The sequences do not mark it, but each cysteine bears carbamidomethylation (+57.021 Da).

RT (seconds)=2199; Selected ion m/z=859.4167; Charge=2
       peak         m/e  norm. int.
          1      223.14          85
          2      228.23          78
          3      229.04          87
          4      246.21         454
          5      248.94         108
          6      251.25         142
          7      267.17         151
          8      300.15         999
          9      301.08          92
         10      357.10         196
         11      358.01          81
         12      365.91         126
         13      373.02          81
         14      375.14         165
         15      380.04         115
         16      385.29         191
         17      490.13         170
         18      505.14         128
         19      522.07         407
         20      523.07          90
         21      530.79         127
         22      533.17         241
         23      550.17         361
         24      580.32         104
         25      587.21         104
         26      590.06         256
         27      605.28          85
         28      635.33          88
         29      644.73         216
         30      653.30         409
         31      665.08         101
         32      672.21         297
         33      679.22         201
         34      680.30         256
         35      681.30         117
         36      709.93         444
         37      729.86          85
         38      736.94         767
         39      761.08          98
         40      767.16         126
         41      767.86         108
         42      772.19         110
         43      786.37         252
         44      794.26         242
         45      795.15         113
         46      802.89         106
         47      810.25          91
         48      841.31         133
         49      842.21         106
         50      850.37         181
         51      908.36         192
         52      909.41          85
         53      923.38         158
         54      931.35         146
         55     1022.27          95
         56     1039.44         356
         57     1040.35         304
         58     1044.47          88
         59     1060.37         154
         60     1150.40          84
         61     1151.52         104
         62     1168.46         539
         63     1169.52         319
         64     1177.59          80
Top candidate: LADLHEMFRDDEVK (confidence 99%)
Chemical formula: C74H116N20O25S; Precursor error: +2.7 ppm; Matched intensity: 51%; Bond coverage: 10 of 13; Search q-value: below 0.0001; Protein: Probable murein peptide carboxypeptidase (ykfA, O34851); Residues: 69-82; Organism: Bacillus subtilis; Residues whose order the peaks leave open: A2-D3, F8-R9, V13-K14
Ions assigned:
* 228.23 = y2-H2O
* 229.04 = y2-NH3
* 246.21 = y2
* 300.15 = b3
* 357.10 = y3-H2O
* 375.14 = y3
* 490.13 = y4
* 550.17 = b5
* 587.21 = y5-H2O
* 605.28 = y5
* 653.30 = y10²⁺
* 679.22 = b6
* 709.93 = y11²⁺
* 736.94 = b12²⁺
* 802.89 = y13²⁺
* 810.25 = b7
* 850.37 = precursor-H2O²⁺
* 908.36 = y7
* 909.41 = y7 isotope
* 1039.44 = y8
* 1150.40 = y9-H2O
* 1168.46 = y9
* 1169.52 = y9 isotope

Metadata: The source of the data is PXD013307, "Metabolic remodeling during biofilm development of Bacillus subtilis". Derived from Bacillus subtilis subsp. subtilis NCIB 3610 = ATCC 6051 = DSM 10. The sample: strain: NCIB 3610; material: pellicle biofilm cells; time: 32 h. enzyme=trypsin. Fragmentation mode: HCD. Fragment tolerance: 0.5 m/z.